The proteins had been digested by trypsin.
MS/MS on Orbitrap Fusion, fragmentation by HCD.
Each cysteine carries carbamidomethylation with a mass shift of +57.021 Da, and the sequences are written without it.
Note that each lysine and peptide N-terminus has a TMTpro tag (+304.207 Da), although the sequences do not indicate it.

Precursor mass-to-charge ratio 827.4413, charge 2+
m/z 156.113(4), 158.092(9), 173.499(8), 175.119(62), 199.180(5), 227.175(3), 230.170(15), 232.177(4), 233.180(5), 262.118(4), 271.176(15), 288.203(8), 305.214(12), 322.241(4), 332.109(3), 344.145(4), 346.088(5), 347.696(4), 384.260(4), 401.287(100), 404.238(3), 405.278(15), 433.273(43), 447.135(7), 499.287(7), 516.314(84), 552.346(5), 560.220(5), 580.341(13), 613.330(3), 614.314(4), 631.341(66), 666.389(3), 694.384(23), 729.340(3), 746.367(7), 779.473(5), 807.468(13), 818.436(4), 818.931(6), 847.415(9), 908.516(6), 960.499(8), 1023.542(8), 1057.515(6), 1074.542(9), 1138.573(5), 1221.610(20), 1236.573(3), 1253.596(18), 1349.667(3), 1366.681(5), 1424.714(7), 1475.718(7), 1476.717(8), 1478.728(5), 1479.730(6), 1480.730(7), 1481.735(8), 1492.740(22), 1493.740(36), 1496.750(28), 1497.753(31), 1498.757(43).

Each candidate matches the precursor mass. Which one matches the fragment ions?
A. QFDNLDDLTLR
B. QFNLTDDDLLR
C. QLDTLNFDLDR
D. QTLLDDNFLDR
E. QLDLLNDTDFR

Answer B: QFNLTDDDLLR.

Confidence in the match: 99%
Fragment matches: [(175.12, "y1"), (288.20, "y2"), (401.29, "y3"), (516.31, "y4"), (631.34, "y5"), (746.37, "y6"), (847.42, "y7"), (960.50, "y8"), (1074.54, "y9"), (1221.61, "y10"), (433.27, "b1"), (580.34, "b2"), (694.38, "b3"), (807.47, "b4"), (908.52, "b5"), (1023.54, "b6"), (1138.57, "b7"), (1253.60, "b8"), (1366.68, "b9"), (158.09, "y1-NH3"), (271.18, "y2-NH3"), (384.26, "y3-NH3"), (499.29, "y4-NH3"), (613.33, "y5-H2O"), (614.31, "y5-NH3"), (729.34, "y6-NH3"), (1057.52, "y9-NH3"), (1236.57, "b8-NH3"), (405.28, "a1"), (552.35, "a2"), (666.39, "a3"), (779.47, "a4"), (818.44, "precursor-H2O^2"), (818.93, "precursor-NH3^2"), (199.18, "LL-CO internal"), (227.18, "LL internal"), (262.12, "FN internal"), (332.11, "TDD internal"), (344.15, "DDL internal"), (346.09, "DDD internal"), (447.14, "TDDD internal"), (305.21, "whole tag")]